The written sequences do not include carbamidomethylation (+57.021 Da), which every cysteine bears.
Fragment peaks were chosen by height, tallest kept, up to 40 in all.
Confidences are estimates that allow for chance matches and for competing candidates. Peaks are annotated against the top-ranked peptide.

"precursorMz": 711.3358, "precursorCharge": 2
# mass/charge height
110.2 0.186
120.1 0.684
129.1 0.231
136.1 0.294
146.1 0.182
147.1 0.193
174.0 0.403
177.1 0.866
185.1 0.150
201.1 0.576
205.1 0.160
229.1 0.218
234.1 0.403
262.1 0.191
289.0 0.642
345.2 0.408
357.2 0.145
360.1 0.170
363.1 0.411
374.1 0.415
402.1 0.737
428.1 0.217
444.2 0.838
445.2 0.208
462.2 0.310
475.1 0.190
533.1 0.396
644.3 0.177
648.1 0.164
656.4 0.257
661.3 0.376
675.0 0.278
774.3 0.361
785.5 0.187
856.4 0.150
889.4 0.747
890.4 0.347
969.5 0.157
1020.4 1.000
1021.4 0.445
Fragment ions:
146.1 → a(1)
147.1 → y(1)
174.0 → b(1)
234.1 → y(2)
289.0 → b(2)
363.1 → y(3)
374.1 → a(3)
402.1 → b(3)
462.2 → y(4)
533.1 → b(4) or y(5)
644.3 → y(6)-NH3
648.1 → b(5)
661.3 → y(6)
774.3 → y(7)
889.4 → y(8)
890.4 → y(8) M+1
1020.4 → y(9)
1021.4 → y(9) M+1
First choice: [Acetyl]-MDIMDIQAVESK
How sure: 0.99
Next best: nothing close
Chemical formula: C59H100N14O22S2
Precursor mass error: -0.5 ppm
Backbone bonds with an ion: 10 of 11
Species: Drosophila melanogaster

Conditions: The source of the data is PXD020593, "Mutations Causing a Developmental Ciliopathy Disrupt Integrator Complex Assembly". Species in the dataset: Drosophila melanogaster and Homo sapiens. Sample conditions: strain: S2. Digestion of the proteins employed trypsin. Spectra were acquired on Orbitrap Fusion. Fragment m/z values are accurate only to about 0.5.